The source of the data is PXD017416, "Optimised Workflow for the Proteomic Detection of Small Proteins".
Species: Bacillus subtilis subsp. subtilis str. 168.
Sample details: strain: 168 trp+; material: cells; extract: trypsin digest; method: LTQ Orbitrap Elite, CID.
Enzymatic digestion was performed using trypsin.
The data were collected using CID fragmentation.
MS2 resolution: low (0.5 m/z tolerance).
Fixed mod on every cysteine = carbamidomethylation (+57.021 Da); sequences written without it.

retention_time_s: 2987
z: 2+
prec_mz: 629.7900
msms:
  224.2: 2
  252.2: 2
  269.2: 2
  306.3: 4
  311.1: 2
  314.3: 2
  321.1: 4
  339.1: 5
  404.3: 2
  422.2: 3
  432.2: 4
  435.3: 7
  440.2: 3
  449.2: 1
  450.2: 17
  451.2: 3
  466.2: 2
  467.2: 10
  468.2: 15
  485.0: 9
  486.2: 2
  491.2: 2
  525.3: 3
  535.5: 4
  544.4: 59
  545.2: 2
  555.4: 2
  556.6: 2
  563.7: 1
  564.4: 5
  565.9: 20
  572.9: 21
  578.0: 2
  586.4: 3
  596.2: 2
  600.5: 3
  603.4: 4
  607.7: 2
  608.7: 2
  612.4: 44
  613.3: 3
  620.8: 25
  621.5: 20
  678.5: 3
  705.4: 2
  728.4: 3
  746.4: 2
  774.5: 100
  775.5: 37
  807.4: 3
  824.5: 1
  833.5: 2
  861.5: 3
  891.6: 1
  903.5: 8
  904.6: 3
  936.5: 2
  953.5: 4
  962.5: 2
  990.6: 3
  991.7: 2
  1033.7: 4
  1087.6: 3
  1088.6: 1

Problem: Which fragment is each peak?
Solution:
* 774.5 = y6
* 544.4 = y9^2+
* 775.5 = y6 M+1
* 620.8 = precursor-18^2+
* 572.9 = y10^2+
* 468.2 = b5-17
* 467.2 = b5-18
* 903.5 = y7
* 435.3 = y3
* 306.3 = y2
* 953.5 = b9
* 990.6 = y8
* 807.4 = b8-17
* 1087.6 = y9
* 904.6 = y7 M+1
* 678.5 = b7-17
* 936.5 = b9-17
* 252.2 = b3-17
* 269.2 = b3
* 991.7 = y8 M+1
* 1088.6 = y9 M+1
* 824.5 = b8

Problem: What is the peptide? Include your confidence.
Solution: {"NGPSEPLEEMR": "near certain"}

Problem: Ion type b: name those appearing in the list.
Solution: b3, b8 and b9.

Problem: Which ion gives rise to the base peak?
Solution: At m/z 774.5: y6, corresponding to the last 6 residues (PLEEMR), charge 1+.

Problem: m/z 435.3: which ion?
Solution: m/z 435.3 is identified as y3, representing the last 3 residues (EMR), charge 1+.